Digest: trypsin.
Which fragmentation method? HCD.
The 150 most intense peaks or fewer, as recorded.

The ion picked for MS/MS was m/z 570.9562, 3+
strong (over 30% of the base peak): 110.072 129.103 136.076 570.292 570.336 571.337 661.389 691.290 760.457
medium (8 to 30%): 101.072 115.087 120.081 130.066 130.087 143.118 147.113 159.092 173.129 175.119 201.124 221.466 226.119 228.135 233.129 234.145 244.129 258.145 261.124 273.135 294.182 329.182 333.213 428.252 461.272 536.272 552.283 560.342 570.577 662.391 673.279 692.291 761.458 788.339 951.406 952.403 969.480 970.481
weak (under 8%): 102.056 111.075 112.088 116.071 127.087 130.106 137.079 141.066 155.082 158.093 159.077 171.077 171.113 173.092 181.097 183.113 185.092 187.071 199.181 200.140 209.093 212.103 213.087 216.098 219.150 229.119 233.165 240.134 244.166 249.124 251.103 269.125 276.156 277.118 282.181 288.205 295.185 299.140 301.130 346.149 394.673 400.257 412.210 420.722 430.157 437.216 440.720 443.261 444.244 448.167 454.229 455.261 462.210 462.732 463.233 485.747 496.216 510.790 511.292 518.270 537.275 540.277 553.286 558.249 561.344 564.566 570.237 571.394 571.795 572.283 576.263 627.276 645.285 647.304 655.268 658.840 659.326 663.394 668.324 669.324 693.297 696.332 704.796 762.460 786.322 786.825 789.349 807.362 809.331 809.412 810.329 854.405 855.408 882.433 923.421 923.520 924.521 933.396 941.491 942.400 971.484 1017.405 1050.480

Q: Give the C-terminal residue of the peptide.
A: K, lysine.

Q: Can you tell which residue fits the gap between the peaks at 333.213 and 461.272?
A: The distance between the peaks is 128.059, which fits the residue mass of glutamine (Q), 128.059.

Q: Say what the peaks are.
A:
| m/z | ion |
|---|---|
| 147.113 | y1 |
| 234.145 | y2 |
| 333.213 | y3 |
| 461.272 | y4 |
| 560.342 | y5 |
| 661.389 | y6 |
| 760.457 | y7 |
| 923.520 | y8 |
| 510.790 | y9 2+ |
| 244.129 | b2 |
| 173.092 | b3 2+ |
| 576.263 | b6 |
| 691.290 | b7 |
| 346.149 | b7 2+ |
| 788.339 | b8 |
| 394.673 | b8 2+ |
| 951.406 | b9 |
| 1050.480 | b10 |
| 129.103 | y1-H2O |
| 130.087 | y1-NH3 |
| 443.261 | y4-H2O |
| 444.244 | y4-NH3 |
| 226.119 | b2-H2O |
| 558.249 | b6-H2O |
| 673.279 | b7-H2O |
| 933.396 | b9-H2O |
| 141.066 | internal TG-H2O |
| 159.077 | internal TG |
| 173.129 | internal VT-CO |
| 183.113 | internal VT-H2O |
| 185.092 | internal DP-CO |
| 200.140 | internal VQ-CO |
| 201.124 | internal VT |
| 213.087 | internal DP |
| 228.135 | internal VQ |
| 233.129 | internal PY-CO |
| 261.124 | internal PY |
| 329.182 | internal TVQ |
| 428.252 | internal VTVQ |
| 101.072 | imm. Q |
| 136.076 | imm. Y |
| 130.106 | y1-H2O iso1 |
| 137.079 | imm. Y iso1 |
| 511.292 | y9 2+ iso1 |
| 561.344 | y5 iso1 |
| 662.391 | y6 iso1 |
| 663.394 | y6 iso2 |
| 692.291 | b7 iso1 |
| 693.297 | b7 iso2 |
| 761.458 | y7 iso1 |
| 762.460 | y7 iso2 |
| 789.349 | b8 iso1 |
| 924.521 | y8 iso1 |
| 952.403 | b9 iso1 |

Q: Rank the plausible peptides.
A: DKTGSSDPYVTVQVSK (confident, 99%)

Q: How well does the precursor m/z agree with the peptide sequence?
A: The computed m/z is 570.9563; the error is therefore -0.2 ppm.

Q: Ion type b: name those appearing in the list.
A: b2, b3, b6, b7, b8, b9 and b10.

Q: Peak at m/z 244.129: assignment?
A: m/z 244.129 is assigned as b2, that is, the first 2 residues (DK), charge 1+.